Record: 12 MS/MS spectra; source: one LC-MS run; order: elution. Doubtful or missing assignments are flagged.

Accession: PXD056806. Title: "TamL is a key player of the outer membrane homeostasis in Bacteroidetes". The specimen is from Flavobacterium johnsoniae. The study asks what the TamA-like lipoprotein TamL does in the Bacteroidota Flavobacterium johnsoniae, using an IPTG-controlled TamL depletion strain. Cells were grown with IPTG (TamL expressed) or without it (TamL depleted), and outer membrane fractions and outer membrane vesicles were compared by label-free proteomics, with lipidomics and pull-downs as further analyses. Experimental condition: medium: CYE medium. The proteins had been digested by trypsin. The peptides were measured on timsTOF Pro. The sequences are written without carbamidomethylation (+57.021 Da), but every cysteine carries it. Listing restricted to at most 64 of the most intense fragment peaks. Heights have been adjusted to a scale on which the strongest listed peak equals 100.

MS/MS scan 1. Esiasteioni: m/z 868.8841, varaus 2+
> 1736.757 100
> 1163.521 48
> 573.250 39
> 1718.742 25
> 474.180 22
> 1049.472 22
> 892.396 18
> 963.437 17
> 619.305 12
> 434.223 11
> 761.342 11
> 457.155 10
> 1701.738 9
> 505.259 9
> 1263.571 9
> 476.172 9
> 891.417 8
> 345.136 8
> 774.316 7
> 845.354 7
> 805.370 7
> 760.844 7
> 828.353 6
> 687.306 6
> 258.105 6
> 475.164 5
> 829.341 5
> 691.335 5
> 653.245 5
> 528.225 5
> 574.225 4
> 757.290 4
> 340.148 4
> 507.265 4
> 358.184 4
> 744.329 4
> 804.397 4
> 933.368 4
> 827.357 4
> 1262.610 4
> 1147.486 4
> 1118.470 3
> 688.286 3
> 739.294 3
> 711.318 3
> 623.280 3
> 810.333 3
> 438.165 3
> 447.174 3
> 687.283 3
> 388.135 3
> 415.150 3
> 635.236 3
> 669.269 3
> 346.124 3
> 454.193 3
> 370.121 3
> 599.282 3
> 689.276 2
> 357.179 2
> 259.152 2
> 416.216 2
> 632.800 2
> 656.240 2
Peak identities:
* 345.136 = b3
* 416.216 = y4-18
* 434.223 = y4
* 457.155 = b4-17
* 474.180 = b4
* 505.259 = y5
* 573.250 = b5
* 619.305 = y6
* 623.280 = y13-18^2
* 687.306 = b6
* 757.290 = b7-17
* 760.844 = y15^2
* 761.342 = y15^2 isotope
* 774.316 = b7
* 805.370 = y8
* 827.357 = b8-18
* 828.353 = b8-17
* 845.354 = b8
* 892.396 = y9
* 963.437 = y10
* 1118.470 = b11
* 1147.486 = y12-17
* 1263.571 = y13
* 1736.757 = p
Candidates, best first:
1) SEQEVNSASN(deam)ANAGTEK (confidence 80%)
2) SEQEVNSASNAN(deam)AGTEK (confidence 5%)
The doubt is over which residue is modified.

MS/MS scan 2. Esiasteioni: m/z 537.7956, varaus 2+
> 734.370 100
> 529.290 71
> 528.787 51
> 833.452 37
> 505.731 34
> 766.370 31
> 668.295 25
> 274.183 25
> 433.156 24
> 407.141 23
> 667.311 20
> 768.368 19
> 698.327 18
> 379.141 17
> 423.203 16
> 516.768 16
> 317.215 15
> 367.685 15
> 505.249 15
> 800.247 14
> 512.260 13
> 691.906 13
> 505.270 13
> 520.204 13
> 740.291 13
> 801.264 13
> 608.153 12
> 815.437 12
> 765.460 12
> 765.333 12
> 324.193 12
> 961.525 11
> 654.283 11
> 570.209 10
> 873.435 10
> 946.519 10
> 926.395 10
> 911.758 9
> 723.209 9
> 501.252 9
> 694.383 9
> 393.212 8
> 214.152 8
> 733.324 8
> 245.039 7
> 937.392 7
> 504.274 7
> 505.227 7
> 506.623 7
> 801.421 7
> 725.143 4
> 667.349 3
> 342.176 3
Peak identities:
* 214.152 = a2
* 317.215 = y3
* 324.193 = b3-17
* 367.685 = y7^2
* 528.787 = p-18^2
* 529.290 = b5
* 734.370 = y7
* 815.437 = y8-18
* 833.452 = y8
* 946.519 = y9
Candidates, best first:
1) QIVSTNN(deam)GLK (confidence 85%)

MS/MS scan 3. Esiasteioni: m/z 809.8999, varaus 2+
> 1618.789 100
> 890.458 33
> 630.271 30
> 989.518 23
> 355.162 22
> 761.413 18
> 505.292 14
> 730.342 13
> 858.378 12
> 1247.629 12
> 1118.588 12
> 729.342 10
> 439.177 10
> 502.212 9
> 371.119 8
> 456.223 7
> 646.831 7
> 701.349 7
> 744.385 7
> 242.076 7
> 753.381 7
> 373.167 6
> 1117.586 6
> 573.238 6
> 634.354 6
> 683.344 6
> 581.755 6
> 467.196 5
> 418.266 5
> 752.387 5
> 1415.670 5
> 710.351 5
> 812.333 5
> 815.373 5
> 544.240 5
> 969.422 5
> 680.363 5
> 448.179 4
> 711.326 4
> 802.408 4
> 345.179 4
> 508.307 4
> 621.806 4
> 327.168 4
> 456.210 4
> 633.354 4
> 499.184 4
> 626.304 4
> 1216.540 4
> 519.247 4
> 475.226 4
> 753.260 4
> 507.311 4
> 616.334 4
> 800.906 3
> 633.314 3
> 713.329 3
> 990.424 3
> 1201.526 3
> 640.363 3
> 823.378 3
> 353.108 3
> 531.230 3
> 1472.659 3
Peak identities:
* 242.076 = b3-18
* 355.162 = b4-18
* 373.167 = b4
* 418.266 = y4
* 502.212 = b5
* 505.292 = y5
* 616.334 = y6-17
* 630.271 = b6
* 633.354 = y6
* 680.363 = y12^2
* 701.349 = a7
* 711.326 = b7-18
* 729.342 = b7
* 744.385 = y7-17
* 752.387 = y14^2
* 761.413 = y7
* 800.906 = p-18^2
* 858.378 = b8
* 890.458 = y8
* 969.422 = b9-17
* 989.518 = y9
* 1117.586 = y10
* 1201.526 = b11
* 1415.670 = b13
* 1472.659 = b14
* 1618.789 = p
Candidates, best first:
1) N(deam)GSIEQVEQQSTLGK (confidence 99%)

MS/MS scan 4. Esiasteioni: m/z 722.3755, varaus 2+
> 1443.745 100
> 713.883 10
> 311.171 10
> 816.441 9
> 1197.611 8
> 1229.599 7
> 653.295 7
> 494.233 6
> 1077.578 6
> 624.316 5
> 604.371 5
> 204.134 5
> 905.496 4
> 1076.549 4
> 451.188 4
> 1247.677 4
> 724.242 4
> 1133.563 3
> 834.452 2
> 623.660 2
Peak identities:
* 311.171 = b3
* 604.371 = y5
* 624.316 = y12^2
* 816.441 = y7-18
* 834.452 = y7
* 905.496 = y8
* 1076.549 = y10
* 1133.563 = y11
* 1229.599 = y12-18
* 1443.745 = p
Candidates, best first:
1) PVNGGNATEIKDTK (confidence 90%)

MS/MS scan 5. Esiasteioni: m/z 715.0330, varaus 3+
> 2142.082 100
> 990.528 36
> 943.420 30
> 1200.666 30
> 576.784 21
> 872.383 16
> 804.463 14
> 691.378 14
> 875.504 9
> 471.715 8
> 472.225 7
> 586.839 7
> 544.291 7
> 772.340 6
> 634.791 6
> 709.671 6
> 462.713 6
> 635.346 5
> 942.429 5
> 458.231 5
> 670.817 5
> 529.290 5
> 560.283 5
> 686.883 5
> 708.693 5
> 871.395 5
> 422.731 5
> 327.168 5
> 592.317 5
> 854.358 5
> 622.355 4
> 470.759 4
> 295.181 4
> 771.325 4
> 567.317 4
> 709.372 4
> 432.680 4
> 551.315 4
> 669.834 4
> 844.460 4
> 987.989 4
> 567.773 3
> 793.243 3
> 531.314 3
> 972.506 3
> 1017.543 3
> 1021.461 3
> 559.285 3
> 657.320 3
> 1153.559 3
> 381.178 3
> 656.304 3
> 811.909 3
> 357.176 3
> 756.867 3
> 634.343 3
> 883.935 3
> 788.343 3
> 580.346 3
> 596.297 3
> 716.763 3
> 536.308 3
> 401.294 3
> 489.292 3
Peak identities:
* 357.176 = int GIAD
* 458.231 = y4
* 544.291 = b11^2
* 559.285 = y5
* 592.317 = b12-17^2
* 634.791 = y12^2
* 656.304 = y6-18
* 686.883 = b14^2
* 691.378 = b7
* 771.325 = y7
* 804.463 = b8
* 811.909 = y16^2
* 854.358 = y8-18
* 872.383 = y8
* 875.504 = b9
* 883.935 = y18^2
* 943.420 = y9
* 972.506 = b10-18
* 990.528 = b10
* 1153.559 = y11
* 1200.666 = b12
Candidates, best first:
1) FKTSGLGIADPIATN(-nh3)DTPEGR (confidence 40%)

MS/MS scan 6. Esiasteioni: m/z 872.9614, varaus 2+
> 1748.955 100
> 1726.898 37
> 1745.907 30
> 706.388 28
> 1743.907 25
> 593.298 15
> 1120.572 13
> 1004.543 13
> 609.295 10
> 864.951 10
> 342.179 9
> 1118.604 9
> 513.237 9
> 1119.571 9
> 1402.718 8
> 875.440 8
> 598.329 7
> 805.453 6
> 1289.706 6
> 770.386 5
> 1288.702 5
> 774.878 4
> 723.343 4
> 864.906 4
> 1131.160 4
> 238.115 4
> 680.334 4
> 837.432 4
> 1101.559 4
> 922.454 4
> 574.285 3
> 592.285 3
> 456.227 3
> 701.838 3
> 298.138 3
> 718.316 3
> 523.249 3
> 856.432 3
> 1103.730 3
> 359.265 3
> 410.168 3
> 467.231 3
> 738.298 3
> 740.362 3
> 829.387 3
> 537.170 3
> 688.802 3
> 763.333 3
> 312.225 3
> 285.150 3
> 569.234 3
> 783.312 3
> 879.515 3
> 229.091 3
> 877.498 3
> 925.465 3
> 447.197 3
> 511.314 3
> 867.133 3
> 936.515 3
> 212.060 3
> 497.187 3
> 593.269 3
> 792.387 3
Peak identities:
* 229.091 = b2
* 342.179 = b3
* 456.227 = b4
* 513.237 = b5
* 593.298 = y7
* 609.295 = b6-17
* 706.388 = y8
* 723.343 = b7-17
* 740.362 = b7
* 805.453 = y9
* 922.454 = b10-17
* 1004.543 = y12
* 1101.559 = y13-17
* 1118.604 = y13
* 1288.702 = y15
* 1289.706 = y15 isotope
* 1402.718 = y16
* 1743.907 = p
Candidates, best first:
1) NNLNGLNGAAVLGGGFGAK picked at isotope +1 (confidence 99%)

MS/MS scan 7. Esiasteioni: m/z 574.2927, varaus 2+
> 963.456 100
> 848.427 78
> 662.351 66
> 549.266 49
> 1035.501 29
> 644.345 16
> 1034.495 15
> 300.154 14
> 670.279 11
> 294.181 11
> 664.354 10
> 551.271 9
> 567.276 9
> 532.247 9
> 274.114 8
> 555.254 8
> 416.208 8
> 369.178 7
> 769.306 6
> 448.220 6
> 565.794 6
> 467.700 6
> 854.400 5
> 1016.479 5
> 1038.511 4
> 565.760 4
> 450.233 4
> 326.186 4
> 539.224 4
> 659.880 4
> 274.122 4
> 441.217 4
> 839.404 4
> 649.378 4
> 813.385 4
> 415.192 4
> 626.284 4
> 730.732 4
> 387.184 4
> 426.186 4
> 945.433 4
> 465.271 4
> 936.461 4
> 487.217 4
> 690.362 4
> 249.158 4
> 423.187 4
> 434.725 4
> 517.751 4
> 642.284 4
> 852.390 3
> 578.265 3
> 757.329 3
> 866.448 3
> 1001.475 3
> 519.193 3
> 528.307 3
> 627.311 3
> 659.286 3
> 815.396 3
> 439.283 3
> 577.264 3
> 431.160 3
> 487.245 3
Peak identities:
* 294.181 = y2
* 300.154 = b3
* 369.178 = int LTGD(-h2o)
* 416.208 = y7-17^2
* 448.220 = y4
* 517.751 = y9^2
* 549.266 = y5
* 644.345 = y6-18
* 662.351 = y6
* 848.427 = y7
* 854.400 = b8
* 963.456 = y8
* 1001.475 = b9
* 1016.479 = y9-18
* 1034.495 = y9
Candidates, best first:
1) LADWLTGD(-h2o)FK (confidence 70%)
2) LADWLT(-h2o)GDFK (confidence 20%)
The doubt is over which residue is modified.

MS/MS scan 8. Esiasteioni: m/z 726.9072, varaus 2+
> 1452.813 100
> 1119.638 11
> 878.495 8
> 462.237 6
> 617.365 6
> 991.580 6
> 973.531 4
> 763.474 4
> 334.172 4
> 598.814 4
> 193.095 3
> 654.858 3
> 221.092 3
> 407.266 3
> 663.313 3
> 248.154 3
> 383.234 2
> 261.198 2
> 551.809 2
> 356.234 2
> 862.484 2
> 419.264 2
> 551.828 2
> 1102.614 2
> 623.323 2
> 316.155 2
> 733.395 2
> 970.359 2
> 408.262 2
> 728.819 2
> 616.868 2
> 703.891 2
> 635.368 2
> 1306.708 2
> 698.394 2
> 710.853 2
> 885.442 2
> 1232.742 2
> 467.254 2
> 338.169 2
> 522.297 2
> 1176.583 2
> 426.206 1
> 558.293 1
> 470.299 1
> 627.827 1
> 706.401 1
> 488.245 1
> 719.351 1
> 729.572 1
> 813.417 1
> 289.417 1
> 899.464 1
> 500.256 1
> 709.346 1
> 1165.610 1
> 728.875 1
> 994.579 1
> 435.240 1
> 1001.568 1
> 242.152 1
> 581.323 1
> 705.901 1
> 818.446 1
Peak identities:
* 193.095 = a2
* 221.092 = b2
* 334.172 = b3
* 407.266 = y3
* 462.237 = b4
* 470.299 = int IDKL
* 522.297 = y4
* 551.809 = y9-17^2
* 558.293 = b5-17
* 616.868 = y10^2
* 617.365 = y5-18
* 635.368 = y5
* 698.394 = y11^2
* 763.474 = y6
* 818.446 = b7
* 878.495 = y7
* 991.580 = y8
* 1102.614 = y9-17
* 1119.638 = y9
* 1176.583 = b10-17
* 1232.742 = y10
* 1306.708 = b11
* 1452.813 = p
Candidates, best first:
1) GYLQIDKLDFIK (confidence 99%)

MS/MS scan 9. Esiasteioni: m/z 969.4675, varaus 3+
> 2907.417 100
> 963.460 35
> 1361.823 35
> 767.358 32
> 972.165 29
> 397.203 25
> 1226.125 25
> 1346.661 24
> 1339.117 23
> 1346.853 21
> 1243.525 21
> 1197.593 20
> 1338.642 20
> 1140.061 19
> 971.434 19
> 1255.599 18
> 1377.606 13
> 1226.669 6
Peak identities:
* 397.203 = y3
* 767.358 = y13^2
* 963.460 = p-18^3
* 1140.061 = y19^2
* 1255.599 = b22^2
* 1338.642 = y23-17^2
Candidates, best first:
1) NVEN(deam)GISERPYLTENFTGTWSISYK (confidence 30%)
2) N(deam)VENGISERPYLTENFTGTWSISYK (confidence 20%)
3) NVENGISERPYLTENFTGTWSISYK picked at isotope +1 (confidence 5%)
The 1 Da shift has two readings: isotope or deamidation.

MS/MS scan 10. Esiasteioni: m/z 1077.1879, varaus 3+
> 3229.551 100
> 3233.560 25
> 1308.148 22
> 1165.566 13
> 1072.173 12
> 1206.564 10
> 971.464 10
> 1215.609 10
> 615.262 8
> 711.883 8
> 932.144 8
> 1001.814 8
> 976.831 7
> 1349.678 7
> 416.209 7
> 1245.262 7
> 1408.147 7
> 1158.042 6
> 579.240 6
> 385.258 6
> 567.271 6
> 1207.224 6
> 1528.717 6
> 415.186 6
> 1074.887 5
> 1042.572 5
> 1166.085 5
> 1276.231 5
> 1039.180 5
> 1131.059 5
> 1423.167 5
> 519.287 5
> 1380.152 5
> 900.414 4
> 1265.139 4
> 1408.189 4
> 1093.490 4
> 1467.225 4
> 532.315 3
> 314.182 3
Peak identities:
* 385.258 = y3
* 415.186 = b4
* 532.315 = y4
* 615.262 = b6
* 900.414 = b8
* 971.464 = b9
* 976.831 = y26^3
* 1165.566 = y21^2
* 1308.148 = y23^2
* 1408.189 = y25^2
* 1423.167 = b26^2
* 3229.551 = p
Candidates, best first:
1) N(deam)GEIAEWVAGGNLYTDKFTENSQTAFPLR (confidence 55%)

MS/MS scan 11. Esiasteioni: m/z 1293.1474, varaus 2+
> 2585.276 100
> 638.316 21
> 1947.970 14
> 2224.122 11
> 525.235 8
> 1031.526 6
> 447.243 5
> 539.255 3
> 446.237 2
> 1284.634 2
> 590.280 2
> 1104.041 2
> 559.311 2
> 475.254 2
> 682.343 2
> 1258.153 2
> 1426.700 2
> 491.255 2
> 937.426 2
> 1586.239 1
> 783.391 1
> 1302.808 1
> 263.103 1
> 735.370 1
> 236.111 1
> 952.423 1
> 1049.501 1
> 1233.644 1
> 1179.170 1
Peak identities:
* 263.103 = b2
* 446.237 = y5
* 475.254 = int YLPT
* 525.235 = b4
* 638.316 = b5
* 735.370 = b6
* 1104.041 = y21-17^2
* 1284.634 = p-17^2
* 1947.970 = y19
* 2224.122 = y21
* 2585.276 = p
Candidates, best first:
1) DFVYLPTDPLASTSYENILGGNAK (confidence 90%)

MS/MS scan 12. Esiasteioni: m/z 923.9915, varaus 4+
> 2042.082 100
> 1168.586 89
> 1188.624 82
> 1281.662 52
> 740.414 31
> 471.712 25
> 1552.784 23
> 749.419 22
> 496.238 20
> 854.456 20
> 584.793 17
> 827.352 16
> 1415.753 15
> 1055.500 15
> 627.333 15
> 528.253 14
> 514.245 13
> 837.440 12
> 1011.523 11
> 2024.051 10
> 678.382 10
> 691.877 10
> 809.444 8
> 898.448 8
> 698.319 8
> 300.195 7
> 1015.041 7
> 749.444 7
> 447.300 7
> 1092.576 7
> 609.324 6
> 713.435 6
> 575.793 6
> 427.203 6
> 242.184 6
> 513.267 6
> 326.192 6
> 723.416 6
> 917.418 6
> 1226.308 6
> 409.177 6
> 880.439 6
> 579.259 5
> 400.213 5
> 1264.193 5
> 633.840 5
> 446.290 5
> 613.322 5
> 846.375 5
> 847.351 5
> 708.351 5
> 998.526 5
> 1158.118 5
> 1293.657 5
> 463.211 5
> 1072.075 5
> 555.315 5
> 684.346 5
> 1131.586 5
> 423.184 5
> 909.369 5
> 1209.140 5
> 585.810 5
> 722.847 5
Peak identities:
* 242.184 = y2-18
* 400.213 = b5
* 446.290 = y4
* 514.245 = int PTDLS
* 585.810 = y11-18^2
* 627.333 = int PTDLSL
* 678.382 = y6
* 749.419 = y7
* 827.352 = b10-18
* 1055.500 = b12
* 1168.586 = b13
* 1188.624 = y11
* 1281.662 = b14
* 1415.753 = y13
* 1552.784 = b17
* 2024.051 = y19-18
* 2042.082 = y19
Candidates, best first:
1) GAGTIN(deam)GSDAPLILVDGVPTDLSLINPNDIATMSVLK (confidence 80%)